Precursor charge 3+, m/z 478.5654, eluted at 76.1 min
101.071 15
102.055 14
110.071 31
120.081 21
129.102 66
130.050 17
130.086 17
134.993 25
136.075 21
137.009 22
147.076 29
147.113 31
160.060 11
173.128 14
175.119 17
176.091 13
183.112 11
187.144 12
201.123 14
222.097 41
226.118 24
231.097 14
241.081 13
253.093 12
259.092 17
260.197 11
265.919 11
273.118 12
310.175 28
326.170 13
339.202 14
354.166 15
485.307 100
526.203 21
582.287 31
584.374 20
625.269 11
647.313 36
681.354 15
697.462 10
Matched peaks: 101.071 immonium Q, 110.071 immonium H, 129.102 y1-H2O, 130.086 y1-NH3, 136.075 immonium Y, 147.076 y2-NH3^2, 147.113 y1, 273.118 internal-SNA, 310.175 y2, 526.203 b4, 582.287 y5, 625.269 b5, 681.354 y6
Call: SWHDVQVSNAYK (prob. 0.99)
Modifications: none | Chemical formula: C64H92N18O20 | Bond coverage: 6 of 11 | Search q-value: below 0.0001 | Protein: TPD52 like 2 (TPD52L2, A0A1D5QXB8) | Protein positions: 242-253 | Neutral mass: 1432.674 Da | Order not shown by the fragments: S1-D4, S8-A10

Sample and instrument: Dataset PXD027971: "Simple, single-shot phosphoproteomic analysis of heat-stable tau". The study covers Macaca mulatta and Rattus norvegicus. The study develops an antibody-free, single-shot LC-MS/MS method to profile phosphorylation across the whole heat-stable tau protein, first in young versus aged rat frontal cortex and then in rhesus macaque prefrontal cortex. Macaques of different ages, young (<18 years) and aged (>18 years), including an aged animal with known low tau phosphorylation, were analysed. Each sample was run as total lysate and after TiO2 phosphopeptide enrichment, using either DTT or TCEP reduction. Sample details: material: dorsolateral prefrontal cortex; time: 25.3 years of age; age group: aged; extract: heat-stable fraction, total lysate (unenriched). Proteins were proteolysed with trypsin. Acquisition instrument: Q Exactive.